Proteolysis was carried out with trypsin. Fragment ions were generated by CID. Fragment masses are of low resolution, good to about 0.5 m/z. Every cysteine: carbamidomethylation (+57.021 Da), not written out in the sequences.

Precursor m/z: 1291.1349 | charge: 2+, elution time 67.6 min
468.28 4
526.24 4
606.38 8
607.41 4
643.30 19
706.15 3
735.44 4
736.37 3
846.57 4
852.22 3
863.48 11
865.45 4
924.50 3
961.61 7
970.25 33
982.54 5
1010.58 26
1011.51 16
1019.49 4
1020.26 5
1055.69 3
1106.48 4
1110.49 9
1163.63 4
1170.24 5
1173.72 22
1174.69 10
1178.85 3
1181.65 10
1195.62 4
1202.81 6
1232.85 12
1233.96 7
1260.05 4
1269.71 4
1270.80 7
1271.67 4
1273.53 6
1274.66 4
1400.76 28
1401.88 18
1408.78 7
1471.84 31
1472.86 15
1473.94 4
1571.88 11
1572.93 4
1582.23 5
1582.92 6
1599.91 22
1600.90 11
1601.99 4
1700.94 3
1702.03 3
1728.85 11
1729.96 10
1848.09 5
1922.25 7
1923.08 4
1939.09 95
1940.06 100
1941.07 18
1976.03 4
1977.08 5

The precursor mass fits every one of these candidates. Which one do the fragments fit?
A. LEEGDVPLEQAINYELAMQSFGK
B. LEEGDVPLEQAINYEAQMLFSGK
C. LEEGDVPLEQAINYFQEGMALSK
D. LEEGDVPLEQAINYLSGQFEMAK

Answer: C
In terms of matched b and y ions, the counts are 18 for A, 18 for B, 21 for C and 17 for D.

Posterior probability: 90%
Peaks accounted for: {"b5-H2O": 526.24, "y6": 606.38, "b6": 643.30, "y7": 735.44, "y8-NH3": 846.57, "y8": 863.48, "y17^2+": 970.25, "b9": 982.54, "y9": 1010.58, "y9 isotope": 1011.51, "b10": 1110.49, "b11-H2O": 1163.63, "y21^2+": 1170.24, "y10": 1173.72, "y10 isotope": 1174.69, "b11": 1181.65, "y11-H2O": 1269.71, "y11-NH3": 1270.80, "y11-NH3 isotope": 1271.67, "y12": 1400.76, "y12 isotope": 1401.88, "b13": 1408.78, "y13": 1471.84, "y13 isotope": 1472.86, "b14": 1571.88, "b14 isotope": 1572.93, "y14-NH3": 1582.92, "y14": 1599.91, "y14 isotope": 1600.90, "b15-H2O": 1700.94, "b15-H2O isotope": 1702.03, "y15": 1728.85, "y15 isotope": 1729.96, "y17": 1939.09, "y17 isotope": 1940.06, "b17": 1976.03, "b17 isotope": 1977.08}